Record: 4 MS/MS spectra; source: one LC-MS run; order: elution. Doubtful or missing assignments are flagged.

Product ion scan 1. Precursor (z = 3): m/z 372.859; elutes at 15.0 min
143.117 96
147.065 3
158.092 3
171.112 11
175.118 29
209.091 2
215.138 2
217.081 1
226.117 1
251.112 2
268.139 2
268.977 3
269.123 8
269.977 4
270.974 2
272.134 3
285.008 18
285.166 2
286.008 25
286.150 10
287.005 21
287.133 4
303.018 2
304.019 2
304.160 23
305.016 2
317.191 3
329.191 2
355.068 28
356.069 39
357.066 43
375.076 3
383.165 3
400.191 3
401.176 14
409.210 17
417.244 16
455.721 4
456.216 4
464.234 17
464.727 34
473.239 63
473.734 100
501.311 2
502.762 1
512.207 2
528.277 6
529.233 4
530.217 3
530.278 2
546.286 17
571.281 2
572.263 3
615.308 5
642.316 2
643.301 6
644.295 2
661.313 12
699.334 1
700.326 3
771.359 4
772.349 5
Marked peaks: 143.12: a2, 158.09: y1-NH3, 171.11: b2, 175.12: y1, 272.13: int. RD, 286.15: y2-H2O, 287.13: y2-NH3, 304.16: y2, 401.18: int. Q[Deamidated]RD, 409.21: y6^2+, 417.24: y3, 464.73: y7-H2O^2+, 473.73: y7^2+, 528.28: y4-H2O, 530.22: int. Q[Deamidated]RDE, 530.28: y8^2+, 546.29: y4, 571.28: b5, 643.30: y5-H2O, 661.31: y5, 700.33: b6
Peptide: GIQ[Deamidated]RDEIER (almost certain)
Intensity explained: 54%; Bond coverage: 8 of 8; Stretches of unproven order: none

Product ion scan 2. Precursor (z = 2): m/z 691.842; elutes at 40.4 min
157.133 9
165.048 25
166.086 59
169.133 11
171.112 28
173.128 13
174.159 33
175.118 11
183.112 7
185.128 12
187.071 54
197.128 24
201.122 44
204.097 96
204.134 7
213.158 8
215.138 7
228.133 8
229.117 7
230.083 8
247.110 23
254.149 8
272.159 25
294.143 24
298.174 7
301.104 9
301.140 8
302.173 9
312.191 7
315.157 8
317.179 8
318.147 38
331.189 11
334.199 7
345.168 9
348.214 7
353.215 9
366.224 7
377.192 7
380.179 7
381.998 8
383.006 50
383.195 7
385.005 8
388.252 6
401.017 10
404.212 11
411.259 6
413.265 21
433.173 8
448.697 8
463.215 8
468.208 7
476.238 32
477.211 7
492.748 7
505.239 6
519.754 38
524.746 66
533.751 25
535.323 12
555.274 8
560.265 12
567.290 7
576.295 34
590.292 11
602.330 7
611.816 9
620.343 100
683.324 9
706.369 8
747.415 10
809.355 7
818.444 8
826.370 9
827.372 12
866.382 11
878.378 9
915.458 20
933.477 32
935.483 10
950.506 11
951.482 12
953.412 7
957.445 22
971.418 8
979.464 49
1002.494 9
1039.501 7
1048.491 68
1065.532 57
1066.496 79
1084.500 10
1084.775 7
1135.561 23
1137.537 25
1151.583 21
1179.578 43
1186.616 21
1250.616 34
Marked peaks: 171.11: b2, 187.07: y2-NH3, 204.10: y2, 254.15: b3-CH4SO, 272.16: int. SLA, 317.18: y3, 318.15: b3, 377.19: int. GYR, 404.21: y4, 433.17: b4, 524.75: b10-H2O^2+, 533.75: b10^2+, 590.29: b11^2+, 683.32: prec-NH3^2+, 809.36: b7, 866.38: b8, 933.48: y9-NH3, 950.51: y9, 979.46: b9, 1002.49: b10-CH4SO, 1048.49: b10-H2O, 1065.53: y10, 1066.50: b10, 1151.58: a11, 1179.58: b11, 1186.62: b12-CH4SO, 1250.62: b12
Peptide: LGM[Oxidation]DGYRGISLAN (almost certain)
Intensity explained: 44%; Bond coverage: 9 of 12; Stretches of unproven order: L1-G2, G5-R7

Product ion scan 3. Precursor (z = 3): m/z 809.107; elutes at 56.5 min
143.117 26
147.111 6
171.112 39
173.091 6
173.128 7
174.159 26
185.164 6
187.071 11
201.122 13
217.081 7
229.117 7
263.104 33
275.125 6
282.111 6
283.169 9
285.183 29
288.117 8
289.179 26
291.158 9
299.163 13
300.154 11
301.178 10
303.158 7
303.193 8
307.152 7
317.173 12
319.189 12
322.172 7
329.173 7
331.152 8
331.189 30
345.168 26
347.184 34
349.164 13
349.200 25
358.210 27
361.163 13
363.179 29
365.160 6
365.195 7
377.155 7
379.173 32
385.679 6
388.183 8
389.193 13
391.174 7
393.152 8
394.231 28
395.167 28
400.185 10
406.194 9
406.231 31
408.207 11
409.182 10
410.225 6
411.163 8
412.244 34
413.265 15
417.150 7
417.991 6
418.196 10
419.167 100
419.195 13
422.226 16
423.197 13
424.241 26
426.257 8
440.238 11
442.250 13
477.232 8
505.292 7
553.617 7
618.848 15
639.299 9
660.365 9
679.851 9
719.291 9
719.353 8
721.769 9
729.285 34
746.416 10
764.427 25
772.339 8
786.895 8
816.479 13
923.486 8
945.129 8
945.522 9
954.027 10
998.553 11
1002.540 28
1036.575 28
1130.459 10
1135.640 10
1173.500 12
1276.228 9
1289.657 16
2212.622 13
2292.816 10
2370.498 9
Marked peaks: 143.12: a2, 147.11: y1, 171.11: b2, 201.12: y2-NH3, 300.15: b3, 618.85: b11^2+, 816.48: y8, 923.49: b8, 945.52: y9, 998.55: y19^2+, 1002.54: y10, 1036.58: b9, 1135.64: b10, 1289.66: y13
Peptide: AVEEPLRQIVTN[Deamidated]AGEEASVIVAK via the M+1 peak (highly likely)
Intensity explained: 16%; Bond coverage: 11 of 22; Stretches of unproven order: A1-V2, P5-Q8, N12-A13, E16-A22

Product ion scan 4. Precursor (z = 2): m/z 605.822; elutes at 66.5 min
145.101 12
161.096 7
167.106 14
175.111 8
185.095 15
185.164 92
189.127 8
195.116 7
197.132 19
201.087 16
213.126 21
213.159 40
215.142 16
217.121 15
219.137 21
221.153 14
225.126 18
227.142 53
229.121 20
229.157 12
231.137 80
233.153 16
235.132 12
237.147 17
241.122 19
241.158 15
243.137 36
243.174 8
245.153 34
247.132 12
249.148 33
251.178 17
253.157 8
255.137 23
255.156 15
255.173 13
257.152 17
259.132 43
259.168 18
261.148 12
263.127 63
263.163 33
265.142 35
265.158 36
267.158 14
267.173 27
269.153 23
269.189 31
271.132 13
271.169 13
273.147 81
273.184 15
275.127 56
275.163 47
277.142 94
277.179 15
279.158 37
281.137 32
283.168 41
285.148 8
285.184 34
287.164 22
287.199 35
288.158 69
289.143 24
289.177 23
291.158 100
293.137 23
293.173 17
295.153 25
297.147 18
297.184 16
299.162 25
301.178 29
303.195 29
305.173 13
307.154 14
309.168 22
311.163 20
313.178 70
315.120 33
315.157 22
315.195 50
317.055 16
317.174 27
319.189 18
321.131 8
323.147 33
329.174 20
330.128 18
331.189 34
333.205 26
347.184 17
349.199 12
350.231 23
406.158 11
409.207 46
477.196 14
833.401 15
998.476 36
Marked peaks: no ion series assigned
Peptide: unknown

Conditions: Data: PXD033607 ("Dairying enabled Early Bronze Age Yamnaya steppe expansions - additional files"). Dental calculus extracted with a modified single-pot solid-phase-enhanced sample preparation (SP3), trypsin digestion, label-free LC-MS/MS on Q Exactive / Q Exactive HF. Sample details: organism: Homo sapiens; material: dental calculus. The enzyme used for digestion was trypsin. Fragment spectra were generated by HCD and measured on Q Exactive HF.